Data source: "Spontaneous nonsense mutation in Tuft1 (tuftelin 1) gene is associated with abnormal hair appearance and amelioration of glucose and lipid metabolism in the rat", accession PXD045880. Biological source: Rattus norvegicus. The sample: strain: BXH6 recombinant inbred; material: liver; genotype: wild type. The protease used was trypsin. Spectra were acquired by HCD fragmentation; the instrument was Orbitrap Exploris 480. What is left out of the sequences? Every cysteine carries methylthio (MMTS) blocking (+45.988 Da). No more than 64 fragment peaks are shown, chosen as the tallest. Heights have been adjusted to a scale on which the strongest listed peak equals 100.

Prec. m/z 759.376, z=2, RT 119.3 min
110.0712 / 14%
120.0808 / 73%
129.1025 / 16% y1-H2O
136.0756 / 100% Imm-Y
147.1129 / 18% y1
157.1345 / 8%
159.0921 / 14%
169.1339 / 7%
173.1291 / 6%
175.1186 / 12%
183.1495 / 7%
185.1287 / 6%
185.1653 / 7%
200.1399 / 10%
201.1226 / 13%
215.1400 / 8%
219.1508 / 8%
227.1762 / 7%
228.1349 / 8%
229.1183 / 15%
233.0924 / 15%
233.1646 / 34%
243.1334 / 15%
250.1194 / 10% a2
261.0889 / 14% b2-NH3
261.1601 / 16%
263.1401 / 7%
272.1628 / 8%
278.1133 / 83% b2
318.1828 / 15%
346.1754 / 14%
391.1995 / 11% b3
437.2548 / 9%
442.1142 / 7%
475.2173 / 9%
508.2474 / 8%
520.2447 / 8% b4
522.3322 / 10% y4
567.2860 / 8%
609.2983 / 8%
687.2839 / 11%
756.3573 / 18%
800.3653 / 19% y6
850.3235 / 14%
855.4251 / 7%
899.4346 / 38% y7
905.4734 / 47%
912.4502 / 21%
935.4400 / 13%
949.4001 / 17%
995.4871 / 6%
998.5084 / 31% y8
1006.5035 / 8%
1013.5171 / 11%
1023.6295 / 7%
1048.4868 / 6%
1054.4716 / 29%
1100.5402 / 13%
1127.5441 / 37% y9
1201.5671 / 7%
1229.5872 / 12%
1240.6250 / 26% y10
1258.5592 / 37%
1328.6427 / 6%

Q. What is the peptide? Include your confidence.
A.
1. YNIEVVCEYIVK - 99%
Further peaks fit a co-eluting peptide: LFGFCPLQFEGSK (2+), giving b2 (261.1601), b3 (318.1828), y8 (905.4734), y9 (1054.4716), y11 (1258.5592)